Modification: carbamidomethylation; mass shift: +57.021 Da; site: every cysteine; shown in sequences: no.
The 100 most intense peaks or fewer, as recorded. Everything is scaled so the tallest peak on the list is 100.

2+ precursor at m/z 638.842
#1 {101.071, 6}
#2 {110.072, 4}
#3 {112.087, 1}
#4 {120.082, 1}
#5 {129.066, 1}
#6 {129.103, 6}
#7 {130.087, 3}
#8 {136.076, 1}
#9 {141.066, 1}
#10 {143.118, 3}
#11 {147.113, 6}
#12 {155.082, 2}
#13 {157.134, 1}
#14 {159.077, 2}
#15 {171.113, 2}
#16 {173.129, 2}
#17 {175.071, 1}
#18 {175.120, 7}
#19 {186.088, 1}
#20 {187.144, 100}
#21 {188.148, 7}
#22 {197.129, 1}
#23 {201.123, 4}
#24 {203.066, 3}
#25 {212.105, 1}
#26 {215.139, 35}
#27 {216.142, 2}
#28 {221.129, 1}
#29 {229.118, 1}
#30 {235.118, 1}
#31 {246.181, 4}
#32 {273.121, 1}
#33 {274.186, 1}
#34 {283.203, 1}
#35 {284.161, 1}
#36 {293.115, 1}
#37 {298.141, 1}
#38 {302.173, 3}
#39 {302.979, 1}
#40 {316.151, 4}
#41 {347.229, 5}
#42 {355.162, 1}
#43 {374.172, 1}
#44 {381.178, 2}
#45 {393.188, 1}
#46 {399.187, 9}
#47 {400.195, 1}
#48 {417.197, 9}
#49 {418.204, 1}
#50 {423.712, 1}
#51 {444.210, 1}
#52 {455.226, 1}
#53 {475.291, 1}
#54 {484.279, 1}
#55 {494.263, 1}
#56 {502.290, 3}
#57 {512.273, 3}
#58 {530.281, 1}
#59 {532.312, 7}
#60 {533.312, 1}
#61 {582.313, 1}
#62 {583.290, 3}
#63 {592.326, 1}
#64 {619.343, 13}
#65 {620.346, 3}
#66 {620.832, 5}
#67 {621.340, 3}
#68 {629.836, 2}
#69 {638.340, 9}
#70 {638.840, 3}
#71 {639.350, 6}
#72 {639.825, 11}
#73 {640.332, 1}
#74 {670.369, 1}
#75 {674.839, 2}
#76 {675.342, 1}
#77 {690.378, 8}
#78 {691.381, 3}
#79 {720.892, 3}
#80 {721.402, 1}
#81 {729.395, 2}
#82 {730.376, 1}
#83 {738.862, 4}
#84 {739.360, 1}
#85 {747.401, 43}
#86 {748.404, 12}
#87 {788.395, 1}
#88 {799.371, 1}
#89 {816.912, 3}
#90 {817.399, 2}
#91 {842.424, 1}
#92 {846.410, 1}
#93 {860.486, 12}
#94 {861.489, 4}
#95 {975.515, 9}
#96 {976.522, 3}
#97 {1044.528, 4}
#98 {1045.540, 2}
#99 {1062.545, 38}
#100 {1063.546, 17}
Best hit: TLSDLGASGQTVK
Confidence in the match: 0.99
Alternative assignments: none
Modified residues: none
Formula: C53H93N15O21
Calculated mass: 1275.6670 Da
Intensity explained: 82%
Cleavages seen: 11 of 12
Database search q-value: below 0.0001
From protein: Amino acid ABC transporter amino acid-binding protein (FRAAL6729, Q0RB36)
Position in protein: 165-177
Stretches of unproven order: T1-L2
Ion assignments:
* 187.144 = a2
* 747.401 = y8
* 1062.545 = y11
* 215.139 = b2
* 1063.546 = y11 iso1
* 619.343 = y6
* 860.486 = y9
* 748.404 = y8 iso1
* 399.187 = b4-H2O
* 975.515 = y10
* 417.197 = b4
* 690.378 = y7
* 532.312 = y5
* 188.148 = a2 iso1
* 129.103 = y1-H2O
* 101.071 = immonium Q
* 147.113 = y1
* 347.229 = y3
* 246.181 = y2
* 861.489 = y9 iso1
* 201.123 = internal LS
* 1044.528 = y11-H2O
* 316.151 = internal LSD
* 130.087 = y1-NH3
* 502.290 = a5
* 512.273 = b5-H2O
* 976.522 = y10 iso1
* 302.173 = b3
* 203.066 = internal SD
* 638.840 = parent++
* 691.381 = y7 iso1
* 143.118 = internal LG-CO
* 620.346 = y6 iso1
* 171.113 = internal LG
* 216.142 = b2 iso1
* 629.836 = parent-H2O++
* 729.395 = y8-H2O
* 1045.540 = y11-H2O iso1
* 173.129 = internal LS-CO
* 159.077 = internal AS
* 530.281 = b5
* 129.066 = internal GA
* 197.129 = b2-H2O
* 298.141 = internal LSD-H2O
* 186.088 = internal GQ
* 273.121 = internal SGQ
* 284.161 = b3-H2O
* 175.071 = internal SD-CO
* 418.204 = b4 iso1
* 730.376 = y8-NH3
* 533.312 = y5 iso1
* 400.195 = b4-H2O iso1
* 141.066 = internal AS-H2O
* 475.291 = y4
* 229.118 = internal DL

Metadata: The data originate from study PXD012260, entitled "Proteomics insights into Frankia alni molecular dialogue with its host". Material from Frankia alni ACN14a was analysed. Recorded for this sample: strain: ACN14a. Digest: trypsin. Data acquired on Q Exactive.